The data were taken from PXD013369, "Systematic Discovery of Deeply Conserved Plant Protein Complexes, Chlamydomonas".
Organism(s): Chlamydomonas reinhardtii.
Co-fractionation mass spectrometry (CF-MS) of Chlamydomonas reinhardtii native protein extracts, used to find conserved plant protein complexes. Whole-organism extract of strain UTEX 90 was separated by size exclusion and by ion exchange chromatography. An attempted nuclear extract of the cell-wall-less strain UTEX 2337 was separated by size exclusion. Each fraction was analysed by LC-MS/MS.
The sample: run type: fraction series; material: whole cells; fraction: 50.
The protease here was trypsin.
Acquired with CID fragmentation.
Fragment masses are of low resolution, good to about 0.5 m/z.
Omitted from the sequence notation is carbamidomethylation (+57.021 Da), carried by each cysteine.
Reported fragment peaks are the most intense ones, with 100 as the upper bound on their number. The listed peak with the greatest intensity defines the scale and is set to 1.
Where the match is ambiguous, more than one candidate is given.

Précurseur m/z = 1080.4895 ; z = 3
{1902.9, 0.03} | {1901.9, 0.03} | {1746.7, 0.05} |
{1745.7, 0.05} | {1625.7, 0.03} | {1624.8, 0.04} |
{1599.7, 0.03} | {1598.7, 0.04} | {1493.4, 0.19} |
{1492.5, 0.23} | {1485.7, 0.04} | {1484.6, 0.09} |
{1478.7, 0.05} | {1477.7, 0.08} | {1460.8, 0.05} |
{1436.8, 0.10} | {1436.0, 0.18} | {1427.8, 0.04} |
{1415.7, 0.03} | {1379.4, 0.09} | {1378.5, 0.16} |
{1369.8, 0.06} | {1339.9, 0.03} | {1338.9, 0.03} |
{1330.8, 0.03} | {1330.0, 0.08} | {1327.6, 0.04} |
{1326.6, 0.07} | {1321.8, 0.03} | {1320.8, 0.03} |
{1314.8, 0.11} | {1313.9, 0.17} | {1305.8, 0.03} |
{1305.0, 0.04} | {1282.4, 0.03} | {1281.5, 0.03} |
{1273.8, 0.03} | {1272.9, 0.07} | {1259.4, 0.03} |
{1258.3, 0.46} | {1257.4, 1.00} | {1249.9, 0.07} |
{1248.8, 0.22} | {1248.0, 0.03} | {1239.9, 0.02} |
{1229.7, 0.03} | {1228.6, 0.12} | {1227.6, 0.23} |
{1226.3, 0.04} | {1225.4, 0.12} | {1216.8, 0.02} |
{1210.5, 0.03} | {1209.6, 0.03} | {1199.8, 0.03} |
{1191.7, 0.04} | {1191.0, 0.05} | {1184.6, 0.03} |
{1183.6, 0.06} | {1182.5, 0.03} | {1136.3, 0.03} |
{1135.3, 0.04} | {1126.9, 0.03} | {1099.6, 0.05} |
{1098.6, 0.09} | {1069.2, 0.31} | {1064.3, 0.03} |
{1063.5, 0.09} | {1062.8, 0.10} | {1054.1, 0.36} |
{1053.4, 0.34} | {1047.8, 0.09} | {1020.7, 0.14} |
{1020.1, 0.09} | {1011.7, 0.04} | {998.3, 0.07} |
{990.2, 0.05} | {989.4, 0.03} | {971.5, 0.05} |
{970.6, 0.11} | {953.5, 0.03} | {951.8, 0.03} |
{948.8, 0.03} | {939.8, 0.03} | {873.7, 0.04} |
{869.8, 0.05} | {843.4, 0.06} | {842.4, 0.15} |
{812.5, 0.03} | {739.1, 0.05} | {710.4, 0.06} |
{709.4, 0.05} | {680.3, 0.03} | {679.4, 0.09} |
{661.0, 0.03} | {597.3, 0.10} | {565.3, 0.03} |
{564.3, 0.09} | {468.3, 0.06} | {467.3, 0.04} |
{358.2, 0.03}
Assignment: QQLDELPM[+15.9949]MVHGVFNGTVEQQYDCTQR (confidence 0.75); QQLDELPMM[+15.9949]VHGVFNGTVEQQYDCTQR (confidence 0.20)
The fragments leave the site open.
Source protein: Importin subunit alpha (CHLRE_04g215850v5, A8J9Q1)
Residues: 70-96
Protein's organism: Chlamydomonas reinhardtii
Assigned peaks for the leading candidate: b4-18 at 467.3, b4-17 at 468.3, y4 at 564.3, y4 13C at 565.3, b5-17 at 597.3, y5 at 679.4, y5 13C at 680.3, b6-18 at 709.4, b6-17 at 710.4, y6 at 842.4, y6 13C at 843.4, y14^2+ at 873.7, y7 at 970.6, y17^2+ at 1020.1, b19-18^2+ at 1062.8, y18^2+ at 1069.2, y8 at 1098.6, y8 13C at 1099.6, b10-18 at 1183.6, y9-18 at 1209.6, y9-17 at 1210.5, y9 at 1227.6, y9 13C at 1228.6, y21^2+ at 1257.4, y22^2+ at 1313.9, y10 at 1326.6, y10 13C at 1327.6, y23^2+ at 1378.5, y11 at 1427.8, y24^2+ at 1436.0, y12 at 1484.6, y12 13C at 1485.7, y25^2+ at 1492.5, y13 at 1598.7, y13 13C at 1599.7, y16 at 1901.9, y16 13C at 1902.9